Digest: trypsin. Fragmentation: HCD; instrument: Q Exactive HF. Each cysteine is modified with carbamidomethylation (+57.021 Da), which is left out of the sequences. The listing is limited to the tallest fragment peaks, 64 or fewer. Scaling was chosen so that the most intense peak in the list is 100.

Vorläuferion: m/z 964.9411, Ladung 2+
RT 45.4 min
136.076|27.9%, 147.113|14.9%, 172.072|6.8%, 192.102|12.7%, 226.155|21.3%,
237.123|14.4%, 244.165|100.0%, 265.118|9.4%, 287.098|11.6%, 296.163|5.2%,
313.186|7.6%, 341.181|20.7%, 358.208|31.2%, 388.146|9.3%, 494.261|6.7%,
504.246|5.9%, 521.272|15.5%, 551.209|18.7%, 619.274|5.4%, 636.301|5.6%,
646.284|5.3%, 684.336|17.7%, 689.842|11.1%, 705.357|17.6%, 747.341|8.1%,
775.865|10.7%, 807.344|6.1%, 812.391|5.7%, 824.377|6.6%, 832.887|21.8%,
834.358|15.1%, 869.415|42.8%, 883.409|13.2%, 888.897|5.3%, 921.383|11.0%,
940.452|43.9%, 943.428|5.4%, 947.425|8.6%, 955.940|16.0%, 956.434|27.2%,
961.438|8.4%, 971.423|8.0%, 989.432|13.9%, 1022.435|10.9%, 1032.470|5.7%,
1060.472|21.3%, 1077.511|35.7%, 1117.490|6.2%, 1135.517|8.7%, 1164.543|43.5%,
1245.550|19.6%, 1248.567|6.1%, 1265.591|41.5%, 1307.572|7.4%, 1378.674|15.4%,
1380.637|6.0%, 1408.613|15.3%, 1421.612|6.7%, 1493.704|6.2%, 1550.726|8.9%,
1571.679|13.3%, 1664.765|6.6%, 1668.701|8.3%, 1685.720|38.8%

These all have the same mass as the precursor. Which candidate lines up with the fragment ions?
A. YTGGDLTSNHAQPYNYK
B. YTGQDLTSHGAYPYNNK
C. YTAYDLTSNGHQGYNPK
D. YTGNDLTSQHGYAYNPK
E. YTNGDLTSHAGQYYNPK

Select E (YTNGDLTSHAGQYYNPK). b and y ion matches: 11 for A, 8 for B, 11 for C, 21 for D and 28 for E.

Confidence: very strong
Explained peaks: 136.08: Imm-Y, 147.11: y1, 172.07: int NG, 226.16: y2-18, 237.12: a2, 244.17: y2, 265.12: b2, 287.10: int NGD, 341.18: y3-17, 358.21: y3, 388.15: int TNGD, 504.25: y4-17, 521.27: y4, 551.21: b5, 646.28: b6-18, 684.34: y5, 689.84: y12^2, 775.87: y14^2, 812.39: y6, 824.38: y15-17^2, 832.89: y15^2, 834.36: b8-18, 869.42: y7, 883.41: y16^2, 940.45: y8, 955.94: prec-18^2, 956.43: prec-17^2, 961.44: a9, 971.42: b9-18, 989.43: b9, 1032.47: a10, 1060.47: b10, 1077.51: y9, 1117.49: b11, 1164.54: y10, 1245.55: b12, 1248.57: y11-17, 1265.59: y11, 1378.67: y12, 1408.61: b13, 1493.70: y13, 1550.73: y14, 1571.68: b14, 1664.77: y15, 1668.70: b15-17, 1685.72: b15